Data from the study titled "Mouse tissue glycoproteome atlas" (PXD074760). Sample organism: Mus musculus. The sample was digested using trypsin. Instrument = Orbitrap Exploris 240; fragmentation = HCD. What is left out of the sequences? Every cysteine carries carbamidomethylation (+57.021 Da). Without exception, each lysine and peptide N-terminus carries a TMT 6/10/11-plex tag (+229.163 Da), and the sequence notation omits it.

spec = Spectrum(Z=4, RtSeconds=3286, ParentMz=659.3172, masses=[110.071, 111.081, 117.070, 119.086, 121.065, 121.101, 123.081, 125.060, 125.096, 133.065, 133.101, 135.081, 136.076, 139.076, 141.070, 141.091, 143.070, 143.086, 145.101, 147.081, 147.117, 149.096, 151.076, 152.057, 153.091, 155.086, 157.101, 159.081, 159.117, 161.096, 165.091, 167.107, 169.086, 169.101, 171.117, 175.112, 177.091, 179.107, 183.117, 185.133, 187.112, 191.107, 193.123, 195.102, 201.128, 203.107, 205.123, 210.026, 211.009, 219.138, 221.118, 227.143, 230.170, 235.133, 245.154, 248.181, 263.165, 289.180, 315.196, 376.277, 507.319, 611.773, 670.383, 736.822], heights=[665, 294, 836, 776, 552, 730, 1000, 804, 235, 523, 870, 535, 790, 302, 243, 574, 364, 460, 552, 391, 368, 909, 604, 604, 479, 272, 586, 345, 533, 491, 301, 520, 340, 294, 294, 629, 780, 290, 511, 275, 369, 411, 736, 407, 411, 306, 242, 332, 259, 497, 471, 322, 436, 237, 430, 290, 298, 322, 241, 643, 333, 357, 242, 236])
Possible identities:
#1 GSSSFECTHYSSYLEYMK - fairly confident
Modifications: only the fixed ones; Formula: C111[13C]8H174N24[15N]2O37S2; Matched intensity: 12%; Organism: Mus musculus
Interpreted peaks: 110.071 (imm H), 136.076 (imm Y), 230.170 (intact tag), 376.277 (y(1)), 507.319 (y(2)), 611.773 (b(9)²⁺), 670.383 (y(3)), 736.822 (b(11)²⁺)